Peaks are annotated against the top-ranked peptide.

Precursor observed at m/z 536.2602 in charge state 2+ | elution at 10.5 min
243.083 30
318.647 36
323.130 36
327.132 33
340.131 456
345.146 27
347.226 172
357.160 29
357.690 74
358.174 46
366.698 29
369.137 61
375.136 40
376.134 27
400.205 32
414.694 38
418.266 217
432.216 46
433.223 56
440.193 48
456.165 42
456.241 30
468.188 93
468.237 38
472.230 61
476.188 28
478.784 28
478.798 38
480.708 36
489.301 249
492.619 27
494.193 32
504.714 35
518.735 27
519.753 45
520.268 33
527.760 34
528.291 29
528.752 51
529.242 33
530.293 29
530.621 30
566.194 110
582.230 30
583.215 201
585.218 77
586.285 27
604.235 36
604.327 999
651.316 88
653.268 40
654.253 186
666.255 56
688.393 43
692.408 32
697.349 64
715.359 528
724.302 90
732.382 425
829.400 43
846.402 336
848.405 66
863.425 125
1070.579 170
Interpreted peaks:
y3 347.226
y4 418.266
y5 489.301
y6 604.327
y7 732.382
y7++ 366.698
y8 863.425
y8++ 432.216
b3 340.131
b4 468.188
b5 583.215
b6 654.253
y7-NH3 715.359
y7-H2O++ 357.690
y8-NH3 846.402
y9-NH3++ 472.230
b5-NH3 566.194
a4 440.193
internal-PMQ 357.160
Ranked matches: {"[-17.0265]-QPMQDAASLK": "confident, 99%"}
Calculated mass: 1070.5066 Da
Explained intensity: 69%
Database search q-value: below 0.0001
Protein match: Uncharacterized protein (Amuc_1129, B2UR70)
Protein's organism: Akkermansia muciniphila
Precursor neutral mass: 1070.506 Da

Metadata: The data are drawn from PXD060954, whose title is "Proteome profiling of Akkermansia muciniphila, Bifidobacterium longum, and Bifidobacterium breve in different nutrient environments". Sampled organism(s): Akkermansia muciniphila ATCC BAA-835. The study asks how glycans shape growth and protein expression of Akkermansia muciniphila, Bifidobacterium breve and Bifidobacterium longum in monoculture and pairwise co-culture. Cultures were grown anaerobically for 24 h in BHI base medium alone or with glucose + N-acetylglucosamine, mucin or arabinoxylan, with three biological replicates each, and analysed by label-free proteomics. The protein sample was treated with trypsin for digestion. Spectra were acquired on timsTOF Pro.